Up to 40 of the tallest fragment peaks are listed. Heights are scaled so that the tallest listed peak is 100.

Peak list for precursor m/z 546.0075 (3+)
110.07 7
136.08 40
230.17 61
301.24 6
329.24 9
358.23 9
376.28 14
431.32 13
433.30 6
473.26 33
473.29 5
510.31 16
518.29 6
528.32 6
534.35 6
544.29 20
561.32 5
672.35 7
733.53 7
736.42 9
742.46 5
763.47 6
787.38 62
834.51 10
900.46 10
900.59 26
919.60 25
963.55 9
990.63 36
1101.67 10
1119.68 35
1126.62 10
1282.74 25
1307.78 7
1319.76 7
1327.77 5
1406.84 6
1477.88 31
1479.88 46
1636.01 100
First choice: (+229.16)-VVK(+229.16)DMATGK(+229.16) (probable)
Theoretical neutral mass: 1634.9998 Da
Intensity explained: 32%
Backbone bonds with an ion: 5 of 8
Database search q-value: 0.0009
Measured neutral mass: 1635.001 Da
Residues the ladder does not order: V2-D4, M5-A6
Fragment annotation:
- 230.17: intact tag
- 301.24: a(1)
- 329.24: b(1)
- 376.28: y(1)
- 433.30: y(2)
- 534.35: y(3)
- 736.42: y(5)
- 900.59: b(4)
- 1307.78: y(8)
- 1636.01: precursor

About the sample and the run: The biological material was derived from Homo sapiens. Conditions of this sample: material: esophageal biopsy; multiplexed: Barrett's esophagus, paired adjacent normal and non-Barrett's control biopsies. Digestion of the proteins employed trypsin. Instrument = Q Exactive HF-X. The software merged each recognised isotope cluster into one peak at charge 1.